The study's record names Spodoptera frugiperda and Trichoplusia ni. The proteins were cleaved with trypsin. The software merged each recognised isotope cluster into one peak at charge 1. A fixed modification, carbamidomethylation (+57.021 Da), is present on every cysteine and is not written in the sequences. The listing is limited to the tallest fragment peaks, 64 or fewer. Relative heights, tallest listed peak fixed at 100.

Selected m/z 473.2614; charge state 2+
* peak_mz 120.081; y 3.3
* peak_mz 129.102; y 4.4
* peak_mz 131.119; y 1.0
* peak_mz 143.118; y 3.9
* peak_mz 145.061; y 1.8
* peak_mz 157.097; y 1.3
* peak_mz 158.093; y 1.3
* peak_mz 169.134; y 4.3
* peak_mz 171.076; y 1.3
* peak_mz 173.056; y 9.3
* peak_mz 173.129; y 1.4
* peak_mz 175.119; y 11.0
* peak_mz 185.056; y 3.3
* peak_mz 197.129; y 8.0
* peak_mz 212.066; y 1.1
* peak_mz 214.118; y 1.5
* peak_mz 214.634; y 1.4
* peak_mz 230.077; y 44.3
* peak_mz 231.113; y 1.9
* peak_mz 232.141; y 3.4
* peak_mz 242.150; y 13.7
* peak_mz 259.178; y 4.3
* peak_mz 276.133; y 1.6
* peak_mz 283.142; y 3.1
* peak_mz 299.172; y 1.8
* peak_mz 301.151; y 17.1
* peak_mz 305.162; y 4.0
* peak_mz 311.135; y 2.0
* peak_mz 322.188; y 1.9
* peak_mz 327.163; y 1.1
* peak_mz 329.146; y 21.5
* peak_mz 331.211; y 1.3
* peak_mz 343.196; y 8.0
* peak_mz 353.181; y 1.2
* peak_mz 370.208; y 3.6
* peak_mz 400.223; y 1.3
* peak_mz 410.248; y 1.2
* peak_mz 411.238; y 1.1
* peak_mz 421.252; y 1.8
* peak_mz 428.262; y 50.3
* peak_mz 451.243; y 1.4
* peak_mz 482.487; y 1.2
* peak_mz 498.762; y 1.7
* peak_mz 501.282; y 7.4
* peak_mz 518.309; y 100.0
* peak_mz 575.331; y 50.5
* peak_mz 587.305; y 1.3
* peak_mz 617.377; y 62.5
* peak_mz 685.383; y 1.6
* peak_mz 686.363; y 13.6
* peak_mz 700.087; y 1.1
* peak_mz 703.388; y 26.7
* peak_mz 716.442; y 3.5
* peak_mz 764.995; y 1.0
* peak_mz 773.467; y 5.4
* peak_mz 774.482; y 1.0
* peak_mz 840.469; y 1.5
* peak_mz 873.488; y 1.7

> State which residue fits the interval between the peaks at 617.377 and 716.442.
Between the peaks lies a gap of 99.065, matching valine (V), for which the residue mass is 99.068.

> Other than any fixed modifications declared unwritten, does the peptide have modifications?
No modifications to list.

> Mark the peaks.
175.12 y1 +R, 322.19 y2 +F, 421.25 y3 +V, 518.31 y4 +P, 617.38 y5 +V, 716.44 y6 +V, 773.47 y7 +G, 173.06 b2 +DG, 230.08 b3 +G, 329.15 b4 +V, 158.09 y1-NH3, 305.16 y2-NH3, 501.28 y4-NH3, 212.07 b3-H2O, 311.14 b4-H2O, 145.06 a2, 301.15 a4, 129.10 internal-GV-CO, 157.10 internal-GV, 169.13 internal-VP-CO, 197.13 internal-VP, 214.12 internal-GGV, 120.08 immonium F

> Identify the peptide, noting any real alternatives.
1. DGGVVPVFR [almost certain, 99%]